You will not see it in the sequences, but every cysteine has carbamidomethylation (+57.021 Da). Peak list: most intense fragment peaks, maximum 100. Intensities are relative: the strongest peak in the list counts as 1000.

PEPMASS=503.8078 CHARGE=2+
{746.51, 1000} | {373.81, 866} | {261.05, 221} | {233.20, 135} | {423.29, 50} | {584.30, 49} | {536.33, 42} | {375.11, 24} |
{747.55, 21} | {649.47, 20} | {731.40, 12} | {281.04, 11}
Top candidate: FIPLLFTR
Probability correct: 99%
Elemental formula: C51H79N11O10
Precursor mass error: -0.1 ppm
Intensity explained: 99%
Order not fixed by the main ion series: F1-I2, T7-R8
Fragment ions: y3+ = 423.29, y4+ = 536.33, y5+ = 649.47, y6+ = 746.51, y6++ = 373.81, b2+ = 261.05, b5+ = 584.30, b6+ = 731.40, a2+ = 233.20, y6+ isotope = 747.55

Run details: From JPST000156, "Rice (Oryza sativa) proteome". Material from Oryza sativa was analysed. The sample: material: undifferentiated cultured cells; extract: tryptic digest. Peptides were generated by digestion with trypsin. Spectrometer: LTQ Orbitrap. Low-resolution MS/MS; allow 0.5 m/z on fragment masses.